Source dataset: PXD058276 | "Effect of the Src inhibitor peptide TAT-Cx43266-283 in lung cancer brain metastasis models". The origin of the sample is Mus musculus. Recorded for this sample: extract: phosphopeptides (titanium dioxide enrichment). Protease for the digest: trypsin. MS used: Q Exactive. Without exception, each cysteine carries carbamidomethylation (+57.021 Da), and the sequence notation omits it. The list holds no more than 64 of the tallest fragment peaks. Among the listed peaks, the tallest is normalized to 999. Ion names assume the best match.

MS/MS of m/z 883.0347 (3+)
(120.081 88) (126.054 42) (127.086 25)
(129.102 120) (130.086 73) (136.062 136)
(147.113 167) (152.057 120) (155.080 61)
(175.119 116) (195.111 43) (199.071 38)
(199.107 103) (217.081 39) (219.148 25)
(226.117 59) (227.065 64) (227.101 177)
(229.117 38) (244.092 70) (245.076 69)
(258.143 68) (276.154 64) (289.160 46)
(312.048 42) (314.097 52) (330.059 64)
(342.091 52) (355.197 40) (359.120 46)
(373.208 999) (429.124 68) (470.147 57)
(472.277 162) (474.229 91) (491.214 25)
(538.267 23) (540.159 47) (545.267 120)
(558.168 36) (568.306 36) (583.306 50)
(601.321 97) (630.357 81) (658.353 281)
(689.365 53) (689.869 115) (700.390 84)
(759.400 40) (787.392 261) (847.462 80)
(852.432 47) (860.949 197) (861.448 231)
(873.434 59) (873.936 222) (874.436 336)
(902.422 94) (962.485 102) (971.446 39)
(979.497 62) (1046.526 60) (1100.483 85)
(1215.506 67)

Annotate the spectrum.
147.113 (y1), 276.154 (y2), 373.208 (y3), 472.277 (y4), 601.321 (y5), 700.390 (y6), 847.462 (y7), 962.485 (y8), 474.229 (b4), 545.267 (b5), 658.353 (b6), 787.392 (b7), 902.422 (b8), 129.102 (y1-H2O), 130.086 (y1-NH3), 258.143 (y2-H2O), 355.197 (y3-H2O), 583.306 (y5-H2O), 971.446 (b9-H3PO4), 1100.483 (b10-H3PO4), 1215.506 (b11-H3PO4), 630.357 (a6), 759.400 (a7), 199.107 (int. PE-CO), 217.081 (int. ED-CO), 227.065 (int. ED-H2O), 227.101 (int. PE), 229.117 (int. VE), 244.092 (int. DQ), 245.076 (int. ED), 359.120 (int. DQD), 491.214 (int. DFVE), 120.081 (imm F)

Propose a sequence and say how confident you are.
SRTEALEDS(ph)EDEDQDFVEVPEK (confident)